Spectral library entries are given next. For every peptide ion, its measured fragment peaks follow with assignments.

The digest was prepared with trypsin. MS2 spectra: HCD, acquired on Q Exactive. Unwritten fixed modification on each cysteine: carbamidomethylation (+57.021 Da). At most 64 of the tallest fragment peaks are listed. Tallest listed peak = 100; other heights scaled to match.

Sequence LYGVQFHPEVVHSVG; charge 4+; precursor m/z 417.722
x:119.050, rel_int:6
x:120.081, rel_int:57, id:imm F
x:129.102, rel_int:41
x:130.087, rel_int:5
x:136.076, rel_int:91, id:imm Y
x:143.118, rel_int:4
x:147.044, rel_int:3
x:147.113, rel_int:8
x:157.097, rel_int:7, id:y2-H2O
x:162.091, rel_int:6
x:169.134, rel_int:7
x:175.119, rel_int:16
x:177.102, rel_int:6
x:183.149, rel_int:5
x:193.097, rel_int:4
x:205.097, rel_int:5
x:207.113, rel_int:100
x:218.150, rel_int:9
x:219.113, rel_int:3
x:221.092, rel_int:7
x:233.164, rel_int:3
x:235.107, rel_int:17
x:249.160, rel_int:22, id:a2
x:258.146, rel_int:4
x:262.151, rel_int:4
x:285.131, rel_int:10
x:304.161, rel_int:3
x:314.194, rel_int:6
x:314.696, rel_int:18
x:315.197, rel_int:36
x:365.218, rel_int:13
x:382.176, rel_int:12
x:395.181, rel_int:5
x:396.166, rel_int:6
x:399.210, rel_int:7
x:412.224, rel_int:12, id:y8++
x:413.189, rel_int:5
x:436.257, rel_int:15
x:471.748, rel_int:5, id:b8++
x:480.754, rel_int:11, id:y9++
x:498.281, rel_int:7
x:531.332, rel_int:8
x:541.287, rel_int:4
x:551.257, rel_int:11
x:554.288, rel_int:6, id:y10++
x:569.281, rel_int:6
x:573.261, rel_int:5
x:597.347, rel_int:5, id:y6
x:599.318, rel_int:69
x:609.312, rel_int:10, id:y11-H2O++
x:609.807, rel_int:24, id:y11-NH3++
x:618.317, rel_int:9, id:y11++
x:628.385, rel_int:7
x:629.389, rel_int:14
x:637.261, rel_int:6
x:667.851, rel_int:4, id:y12++
x:685.405, rel_int:8
x:686.412, rel_int:18
x:696.362, rel_int:14, id:y13++
x:721.366, rel_int:5
x:726.389, rel_int:3, id:y7
x:746.388, rel_int:5
x:823.441, rel_int:57, id:y8
x:960.499, rel_int:5, id:y9
Probability correct: 90%